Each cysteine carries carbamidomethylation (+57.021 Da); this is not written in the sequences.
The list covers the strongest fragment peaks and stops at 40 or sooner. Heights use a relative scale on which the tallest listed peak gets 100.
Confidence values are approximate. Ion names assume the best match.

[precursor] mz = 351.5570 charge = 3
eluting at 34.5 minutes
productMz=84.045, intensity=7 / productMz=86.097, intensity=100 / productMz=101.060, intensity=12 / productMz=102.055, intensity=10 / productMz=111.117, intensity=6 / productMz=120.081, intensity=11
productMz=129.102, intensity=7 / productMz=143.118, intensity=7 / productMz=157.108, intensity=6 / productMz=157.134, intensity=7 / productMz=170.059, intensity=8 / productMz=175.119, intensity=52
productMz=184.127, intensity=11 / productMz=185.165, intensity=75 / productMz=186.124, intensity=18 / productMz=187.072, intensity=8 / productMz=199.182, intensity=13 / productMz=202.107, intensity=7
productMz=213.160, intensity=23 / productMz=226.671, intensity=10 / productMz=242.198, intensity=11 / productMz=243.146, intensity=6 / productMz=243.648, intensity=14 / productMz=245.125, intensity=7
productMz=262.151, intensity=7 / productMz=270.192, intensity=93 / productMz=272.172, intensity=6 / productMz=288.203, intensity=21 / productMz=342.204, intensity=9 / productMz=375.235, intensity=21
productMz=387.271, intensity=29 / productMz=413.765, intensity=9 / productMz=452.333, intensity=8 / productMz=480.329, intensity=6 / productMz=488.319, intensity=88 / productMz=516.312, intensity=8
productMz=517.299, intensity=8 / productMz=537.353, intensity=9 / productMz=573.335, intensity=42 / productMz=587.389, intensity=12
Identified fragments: 175.119 (y1 +R), 288.203 (y2 +L), 387.271 (y3 +V), 516.312 (y4 +E), 573.335 (y5 +G), 270.192 (b2 +RI), 184.127 (b3^2+ +P), 480.329 (b4 +I), 537.353 (b5 +G), 157.108 (y1-H2O), 242.198 (a2), 452.333 (a4), 185.165 (internal VL-CO), 187.072 (internal GE), 213.160 (internal VL), 342.204 (internal EVL), 84.045 (imm(E-H2O)), 86.097 (imm(L/I)), 102.055 (imm(E))
Call: RIPIGEVLR, confident
Intensity explained: 65% | Bonds covered: 7 of 8 | Protein's organism: Frankia alni | Order not shown by the fragments: R1-I2

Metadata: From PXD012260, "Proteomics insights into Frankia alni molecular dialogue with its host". Sample: Frankia alni ACN14a. Experimental condition: strain: ACN14a. enzyme=trypsin. Instrument: Q Exactive.